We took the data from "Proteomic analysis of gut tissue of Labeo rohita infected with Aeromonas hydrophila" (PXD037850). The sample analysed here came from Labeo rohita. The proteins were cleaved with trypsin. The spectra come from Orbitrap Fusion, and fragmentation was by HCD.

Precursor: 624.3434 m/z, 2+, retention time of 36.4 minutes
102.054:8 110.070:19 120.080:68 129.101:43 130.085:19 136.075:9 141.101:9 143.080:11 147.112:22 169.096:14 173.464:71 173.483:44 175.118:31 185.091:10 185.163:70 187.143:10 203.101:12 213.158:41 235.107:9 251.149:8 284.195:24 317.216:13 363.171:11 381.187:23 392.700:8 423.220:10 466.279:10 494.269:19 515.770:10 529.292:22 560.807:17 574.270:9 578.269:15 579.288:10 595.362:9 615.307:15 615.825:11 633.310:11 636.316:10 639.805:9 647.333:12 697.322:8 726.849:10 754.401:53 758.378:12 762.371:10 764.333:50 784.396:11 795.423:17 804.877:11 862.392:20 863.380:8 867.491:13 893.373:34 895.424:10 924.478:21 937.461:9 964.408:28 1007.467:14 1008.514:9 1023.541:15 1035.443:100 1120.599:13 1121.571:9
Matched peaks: 110.07 Imm-H; 129.10 y1-H2O; 130.09 y1-NH3; 143.08 b2; 147.11 y1; 317.22 y3; 363.17 b4-H2O; 381.19 b4; 494.27 b5; 529.29 y5; 615.83 parent-NH3 2+; 754.40 y7; 867.49 y8
Interpretation: AATHLPQPDGLK, secure
Modified residues: none
Chemical formula: C55H90N16O17
Mass error: +4.2 ppm
Explained intensity: 22%
Cleavages seen: 6 of 11
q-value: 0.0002
Neutral mass: 1246.672 Da
Residues whose order the peaks leave open: T3-H4, P6-Q7, P8-D9, G10-L11